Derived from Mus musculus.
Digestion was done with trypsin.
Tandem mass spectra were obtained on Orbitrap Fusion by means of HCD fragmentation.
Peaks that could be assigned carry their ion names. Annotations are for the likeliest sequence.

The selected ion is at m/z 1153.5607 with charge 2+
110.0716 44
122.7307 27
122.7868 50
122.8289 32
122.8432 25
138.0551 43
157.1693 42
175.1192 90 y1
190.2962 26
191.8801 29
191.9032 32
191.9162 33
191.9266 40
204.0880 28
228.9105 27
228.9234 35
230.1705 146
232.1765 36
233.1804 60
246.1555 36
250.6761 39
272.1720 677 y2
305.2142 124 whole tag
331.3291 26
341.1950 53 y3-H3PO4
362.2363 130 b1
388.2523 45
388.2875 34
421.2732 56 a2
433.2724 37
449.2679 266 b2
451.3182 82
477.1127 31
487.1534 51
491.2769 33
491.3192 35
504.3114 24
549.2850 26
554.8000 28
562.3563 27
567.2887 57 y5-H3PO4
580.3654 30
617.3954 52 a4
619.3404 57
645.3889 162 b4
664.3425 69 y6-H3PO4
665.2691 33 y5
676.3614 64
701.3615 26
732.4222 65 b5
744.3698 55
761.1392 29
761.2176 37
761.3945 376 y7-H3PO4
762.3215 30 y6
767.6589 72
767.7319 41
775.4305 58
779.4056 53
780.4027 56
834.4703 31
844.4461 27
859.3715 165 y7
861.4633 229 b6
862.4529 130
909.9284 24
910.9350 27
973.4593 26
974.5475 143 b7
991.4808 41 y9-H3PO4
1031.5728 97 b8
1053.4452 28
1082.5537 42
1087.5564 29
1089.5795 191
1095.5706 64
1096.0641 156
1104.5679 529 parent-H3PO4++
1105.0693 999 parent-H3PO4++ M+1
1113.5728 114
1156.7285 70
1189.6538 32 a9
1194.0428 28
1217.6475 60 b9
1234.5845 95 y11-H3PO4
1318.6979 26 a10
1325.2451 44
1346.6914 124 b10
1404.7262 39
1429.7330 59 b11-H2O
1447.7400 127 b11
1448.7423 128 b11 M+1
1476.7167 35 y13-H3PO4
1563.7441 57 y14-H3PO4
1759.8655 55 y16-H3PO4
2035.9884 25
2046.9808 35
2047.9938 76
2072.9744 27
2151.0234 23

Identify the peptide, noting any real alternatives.
(+304.21)-GSPVSEIGWETPPPES(+79.97)PR, confident

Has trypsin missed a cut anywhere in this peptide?
None were missed.

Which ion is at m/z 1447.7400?
For m/z 1447.7400, the assignment is b11: the first 11 residues (GSPVSEIGWET), charge 1+.

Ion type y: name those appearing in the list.
y1, y2, y5, y6 and y7.

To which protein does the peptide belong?
Beta-1-syntrophin (Sntb1, Q99L88), residues 203 to 220.